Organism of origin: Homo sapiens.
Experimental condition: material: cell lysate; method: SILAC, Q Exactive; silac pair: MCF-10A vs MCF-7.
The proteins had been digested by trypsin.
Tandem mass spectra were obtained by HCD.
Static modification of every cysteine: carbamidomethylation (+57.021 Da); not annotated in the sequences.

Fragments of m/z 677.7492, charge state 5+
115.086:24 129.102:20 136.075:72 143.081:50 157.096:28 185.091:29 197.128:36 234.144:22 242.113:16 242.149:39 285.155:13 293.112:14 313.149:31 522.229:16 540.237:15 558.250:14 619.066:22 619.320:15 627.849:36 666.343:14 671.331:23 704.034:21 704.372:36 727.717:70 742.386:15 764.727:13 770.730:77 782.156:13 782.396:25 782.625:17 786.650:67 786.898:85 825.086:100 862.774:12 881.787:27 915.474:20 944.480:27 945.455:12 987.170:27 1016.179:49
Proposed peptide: AAVPSGASTGIYEALELRDNDKTRYMGKGVSK
Confidence in the match: high, 90%
Close rivals: none
Mods: none
Chemical formula: C145H238N42O49S
From protein: Alpha-enolase (ENO1, P06733)
Species: Homo sapiens
Stretches of unproven order: G6-A7, E16-D21, K22-V30, S31-K32
Ion assignments: 234.144 = y2+ | 627.849 = y11++ | 666.343 = y17+++ | 704.034 = y18+++ | 727.717 = y19+++ | 770.730 = y20+++ | 825.086 = y21+++ | 862.774 = y22+++ | 881.787 = y23+++ | 915.474 = y24+++ | 944.480 = y25+++ | 987.170 = y27+++ | 1016.179 = y28+++ | 143.081 = b2+ | 242.149 = b3+ | 129.102 = y1-H2O+ | 115.086 = a2+ | 157.096 = int(GV) | 185.091 = int(PS) | 197.128 = int(VP) | 242.113 = int(PSG) | 293.112 = int(YE) | 313.149 = int(PSGA) | 136.075 = imm. Y | 704.372 = y18+++ isotope